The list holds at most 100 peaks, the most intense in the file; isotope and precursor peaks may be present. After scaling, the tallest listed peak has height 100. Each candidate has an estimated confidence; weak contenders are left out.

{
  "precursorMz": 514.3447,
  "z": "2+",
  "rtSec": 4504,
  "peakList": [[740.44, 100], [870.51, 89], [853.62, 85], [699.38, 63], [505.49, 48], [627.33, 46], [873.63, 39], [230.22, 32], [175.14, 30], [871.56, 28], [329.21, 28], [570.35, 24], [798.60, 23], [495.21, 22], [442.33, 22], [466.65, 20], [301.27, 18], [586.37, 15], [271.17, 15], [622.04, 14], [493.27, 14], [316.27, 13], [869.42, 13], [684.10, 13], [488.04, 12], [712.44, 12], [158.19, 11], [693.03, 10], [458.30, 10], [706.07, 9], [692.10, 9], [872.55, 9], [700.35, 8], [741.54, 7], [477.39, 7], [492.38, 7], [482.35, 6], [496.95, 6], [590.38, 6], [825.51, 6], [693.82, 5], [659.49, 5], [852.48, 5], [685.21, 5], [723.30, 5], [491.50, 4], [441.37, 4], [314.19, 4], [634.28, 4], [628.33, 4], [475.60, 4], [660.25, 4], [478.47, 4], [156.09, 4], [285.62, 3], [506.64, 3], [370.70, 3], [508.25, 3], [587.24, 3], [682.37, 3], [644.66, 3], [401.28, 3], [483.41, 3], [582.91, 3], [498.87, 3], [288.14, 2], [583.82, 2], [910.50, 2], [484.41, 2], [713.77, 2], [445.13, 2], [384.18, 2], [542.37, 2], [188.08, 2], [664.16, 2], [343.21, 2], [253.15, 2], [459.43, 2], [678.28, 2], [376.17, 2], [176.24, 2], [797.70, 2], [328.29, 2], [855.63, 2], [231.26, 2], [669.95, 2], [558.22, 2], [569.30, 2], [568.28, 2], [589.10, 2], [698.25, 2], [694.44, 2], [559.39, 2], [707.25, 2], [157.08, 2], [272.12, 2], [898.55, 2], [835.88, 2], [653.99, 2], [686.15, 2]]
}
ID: (+229.16)-VLQGLLR (98%)
Mods: a TMT 6/10/11-plex tag on the N-terminus
Monoisotopic mass: 1026.6753 Da
Mass error: -0.4 ppm
Explained intensity: 50%
Cleavages seen: 6 of 6
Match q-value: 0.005
Observed mass: 1026.675 Da
Ion assignments: 175.14 [y1], 271.17 [y2-NH3], 288.14 [y2], 301.27 [a1], 329.21 [b1], 401.28 [y3], 442.33 [b2], 458.30 [y4], 459.43 [y4+i], 505.49 [precursor-H2O^2], 542.37 [a3], 570.35 [b3], 586.37 [y5], 587.24 [y5+i], 627.33 [b4], 628.33 [b4+i], 682.37 [y6-NH3], 699.38 [y6], 700.35 [y6+i], 712.44 [a5], 740.44 [b5], 741.54 [b5+i], 825.51 [a6], 853.62 [b6]

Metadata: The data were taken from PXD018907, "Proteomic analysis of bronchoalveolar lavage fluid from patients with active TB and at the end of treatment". The biological source of the sample is Homo sapiens. Sample details: material: bronchoalveolar lavage fluid supernatant; mixed groups: active TB pretreatment and end of treatment in one TMT set; extract: albumin and IgG depleted, C18 StageTip fractionated peptides; fraction: fraction 9. The proteins underwent trypsin digestion. Fragment spectra were generated by CID and measured on Orbitrap Fusion Lumos. Expect fragment mass errors of up to 0.5 m/z.